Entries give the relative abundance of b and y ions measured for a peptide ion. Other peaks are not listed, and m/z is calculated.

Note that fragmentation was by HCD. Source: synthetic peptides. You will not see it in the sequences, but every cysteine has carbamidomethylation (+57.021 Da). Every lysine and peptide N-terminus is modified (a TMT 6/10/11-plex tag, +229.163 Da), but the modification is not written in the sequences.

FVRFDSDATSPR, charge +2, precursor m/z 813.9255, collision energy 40
(175.119,420) y1
(272.172,380) y2
(359.204,150) y3
(377.239,590) b1
(460.251,60) y4
(476.307,220) b2
(531.289,1000) y5
(548.785,320) b7++
(625.810,90) y11++
(632.408,90) b3
(634.827,90) b9++
(733.348,360) y7
(779.477,60) b4
(894.503,300) b5
(981.536,50) b6
(995.443,70) y9
(1096.562,250) b7

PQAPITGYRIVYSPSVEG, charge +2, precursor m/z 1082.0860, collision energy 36
(205.082,20) y2
(304.150,39) y3
(327.223,59) b1
(455.282,1000) b2
(488.235,196) y5
(526.319,706) b3
(575.267,59) y6
(607.348,157) b9++
(623.371,59) b4
(663.890,78) b10++
(713.424,98) b11++
(736.456,216) b5
(794.956,118) b12++
(837.503,118) b6
(838.472,157) b13++
(894.525,98) b7
(930.514,177) b15++
(980.049,78) b16++
(1044.570,137) b17++
(1057.588,59) b8
(1106.584,39) y10
(1326.669,78) y12
(1427.717,59) y13
(1637.853,392) y15
(1708.891,118) y16

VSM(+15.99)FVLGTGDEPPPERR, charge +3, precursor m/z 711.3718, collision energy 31
(166.114,120) y2++
(175.119,80) y1
(327.688,80) y5++
(329.239,40) b1
(331.220,80) y2
(376.214,1000) y6++
(416.271,10) b2
(440.735,420) y7++
(526.760,20) y9++
(557.315,30) y4
(563.306,40) b3
(605.794,30) y11++
(654.368,50) y5
(662.336,10) y12++
(710.374,70) b4
(751.421,90) y6
(785.405,10) y14++
(809.443,80) b5
(902.438,30) y16++
(922.527,50) b6
(979.548,60) b7
(1252.645,100) b10
(1381.687,140) b11

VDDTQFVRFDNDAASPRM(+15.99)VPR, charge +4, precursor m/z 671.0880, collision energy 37
(175.119,278) y1
(272.172,167) y2
(329.239,111) b1
(371.240,111) y3
(386.218,56) y6++
(444.266,222) b2
(500.771,333) y9++
(559.292,778) b3
(595.822,111) b8++
(615.306,111) y11++
(660.340,167) b4
(708.353,111) y18+++
(722.026,111) b17+++
(726.870,333) b10++
(783.891,278) b11++
(788.399,278) b5
(841.405,1000) b12++
(876.923,167) b13++
(912.442,167) b14++
(935.467,111) b6
(955.958,56) b15++